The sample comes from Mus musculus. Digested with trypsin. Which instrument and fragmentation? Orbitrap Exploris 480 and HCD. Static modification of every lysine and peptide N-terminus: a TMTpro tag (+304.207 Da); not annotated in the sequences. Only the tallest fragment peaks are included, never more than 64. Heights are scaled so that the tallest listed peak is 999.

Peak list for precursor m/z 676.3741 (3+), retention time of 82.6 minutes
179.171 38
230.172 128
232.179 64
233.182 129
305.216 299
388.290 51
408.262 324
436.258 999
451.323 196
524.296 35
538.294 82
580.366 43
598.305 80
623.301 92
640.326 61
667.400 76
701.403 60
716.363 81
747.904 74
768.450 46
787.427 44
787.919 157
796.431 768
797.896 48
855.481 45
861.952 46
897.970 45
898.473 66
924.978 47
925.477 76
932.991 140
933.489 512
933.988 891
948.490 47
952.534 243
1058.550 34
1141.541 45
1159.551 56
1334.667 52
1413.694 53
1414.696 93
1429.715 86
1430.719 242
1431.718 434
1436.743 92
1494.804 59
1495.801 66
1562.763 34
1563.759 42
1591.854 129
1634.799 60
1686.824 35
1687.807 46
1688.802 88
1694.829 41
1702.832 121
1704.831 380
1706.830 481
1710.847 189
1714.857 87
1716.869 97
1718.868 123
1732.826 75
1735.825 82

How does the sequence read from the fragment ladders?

From precursor m/z 676.3741 and charge 3+, the neutral mass comes to 2026.100 Da.

The y ions, taken from the C-terminus, build up from water plus a proton (19.018):
y1 451.323: +432.305 = K(+304.21)
y2 580.366: +129.043 = E
y3 667.400: +87.034 = S
y4 768.450: +101.050 = T
y5 855.481: +87.031 = S
y6 952.534: +97.053 = P
y? 1494.804: +542.270 = an open gap
y? 1591.854: +97.050 = P
Remaining mass between the last y ion and MH+: 435.25 = M with the terminal +304.21

With a proton (1.007) as the starting point, the b ladder from the N-terminus reads:
b1 436.258: +435.251 = M with the terminal +304.21
b? 701.403: +265.145 = an open gap

b 701.403 plus y 1494.804 differs from the neutral mass plus two protons by 168.09 = a gap, perhaps A + P
b 701.403 plus y 952.534 differs from the neutral mass plus two protons by 374.18 = an open gap

These steps get as far as MP[168.09 Da][374.18 Da]PSTSEK, leaving the gaps open.

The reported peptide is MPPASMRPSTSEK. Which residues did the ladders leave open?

The gap of 168.09 is PA, calculated 168.090.
The gap of 374.18 is SMR, calculated 374.174.
Whole peptide: calculated 2026.084 Da, measured 2026.100.

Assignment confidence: 0.99
Peak identities: {"tag ion": 305.216, "a1": 408.262, "b1": 436.258, "y1": 451.323, "b7++": 538.294, "y2": 580.366, "int(PPASMR)": 640.326, "y3": 667.400, "b4": 701.403, "y11++": 747.904, "y4": 768.450, "y12-H2O++": 787.427, "y12-NH3++": 787.919, "y12++": 796.431, "y5": 855.481, "y6": 952.534, "b7-NH3": 1058.550, "b11-NH3": 1430.719, "y11": 1494.804, "y11 iso1": 1495.801, "y12": 1591.854}